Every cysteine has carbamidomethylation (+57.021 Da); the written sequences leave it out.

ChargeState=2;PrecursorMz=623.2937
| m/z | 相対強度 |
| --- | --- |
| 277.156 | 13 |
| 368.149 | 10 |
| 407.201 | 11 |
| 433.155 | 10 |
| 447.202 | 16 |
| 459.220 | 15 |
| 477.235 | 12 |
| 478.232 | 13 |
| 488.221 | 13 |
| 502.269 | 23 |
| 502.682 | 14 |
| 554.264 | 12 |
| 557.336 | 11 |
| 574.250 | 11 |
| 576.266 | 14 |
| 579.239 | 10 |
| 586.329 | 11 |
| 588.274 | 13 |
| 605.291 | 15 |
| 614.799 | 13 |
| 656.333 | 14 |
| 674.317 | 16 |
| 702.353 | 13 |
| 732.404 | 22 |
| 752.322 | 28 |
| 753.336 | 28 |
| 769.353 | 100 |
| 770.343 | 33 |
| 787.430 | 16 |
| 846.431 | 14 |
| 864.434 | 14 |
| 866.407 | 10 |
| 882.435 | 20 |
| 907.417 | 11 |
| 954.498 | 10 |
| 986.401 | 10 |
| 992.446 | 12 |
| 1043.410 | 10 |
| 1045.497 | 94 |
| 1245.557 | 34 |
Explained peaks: 769.353 [y6+], 1045.497 [y8+], 752.322 [y6-NH3+], 882.435 [y7+], 674.317 [b6-H2O+], 459.220 [b4-H2O+], 864.434 [y7-H2O+], 277.156 [internal YI], 477.235 [b4+], 554.264 [y4+], 407.201 [y3+], 574.250 [b5-NH3+]
Leading candidate: AEYINTFMEK [almost certain, 99%]
PTMs: none; Precursor mass error: -1.5 ppm; Explained intensity: 45%; Backbone bonds with an ion: 5 of 9; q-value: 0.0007; Neutral mass: 1244.573 Da; Residues the ladder does not order: A1-E2, N5-T6, M8-K10

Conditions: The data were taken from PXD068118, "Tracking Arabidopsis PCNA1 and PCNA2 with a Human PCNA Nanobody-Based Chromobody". The sample analysed here came from Arabidopsis thaliana. Protease for the digest: trypsin. The instrument was timsTOF Pro 2.